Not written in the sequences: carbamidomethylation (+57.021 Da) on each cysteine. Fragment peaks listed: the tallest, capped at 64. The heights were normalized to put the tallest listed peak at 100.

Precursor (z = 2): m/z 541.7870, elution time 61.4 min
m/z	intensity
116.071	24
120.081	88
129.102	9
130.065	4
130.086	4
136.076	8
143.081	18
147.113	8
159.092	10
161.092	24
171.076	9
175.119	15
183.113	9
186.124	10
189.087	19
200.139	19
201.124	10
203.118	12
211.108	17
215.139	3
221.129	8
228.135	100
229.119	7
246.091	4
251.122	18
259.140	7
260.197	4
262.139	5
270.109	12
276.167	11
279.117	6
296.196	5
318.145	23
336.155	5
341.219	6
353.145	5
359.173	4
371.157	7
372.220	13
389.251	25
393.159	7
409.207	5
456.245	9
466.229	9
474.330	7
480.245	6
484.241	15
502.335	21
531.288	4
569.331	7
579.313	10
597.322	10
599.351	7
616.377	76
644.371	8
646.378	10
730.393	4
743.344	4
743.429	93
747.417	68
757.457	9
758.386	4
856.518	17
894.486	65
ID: STFMNIITR
Estimated confidence: confident
Competing matches: none
Formula: C47H79N13O14S
Precursor mass error: +0.4 ppm
Backbone bonds with an ion: 7 of 8
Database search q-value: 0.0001
Assigned peaks: imm. F = 120.081 | a2 = 161.092 | b2-H2O = 171.076 | y1 = 175.119 | b2 = 189.087 | internal-IT = 215.139 | internal-MN = 246.091 | internal-FM-CO = 251.122 | y2-NH3 = 259.140 | y2 = 276.167 | internal-FM = 279.117 | b3-H2O = 318.145 | b3 = 336.155 | internal-MNI = 359.173 | y3-NH3 = 372.220 | y3 = 389.251 | internal-FMN = 393.159 | y4 = 502.335 | y5-NH3 = 599.351 | y5 = 616.377 | y6-NH3 = 730.393 | y6 = 747.417 | y7 = 894.486
Probable co-eluting peptide: LNIPGDTLLK (2+, m/z 542.32): y1 = 147.113 | b2 = 228.135 | y2 = 260.197 | b3 = 341.219 | y4 = 474.330 | y6 = 646.378 | y7 = 743.429 | y8 = 856.518

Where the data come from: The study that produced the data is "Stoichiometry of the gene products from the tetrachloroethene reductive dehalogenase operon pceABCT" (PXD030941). Sample from Dehalobacter restrictus. The digesting enzyme was trypsin. Precursors were fragmented using HCD; instrument: Orbitrap Exploris 480.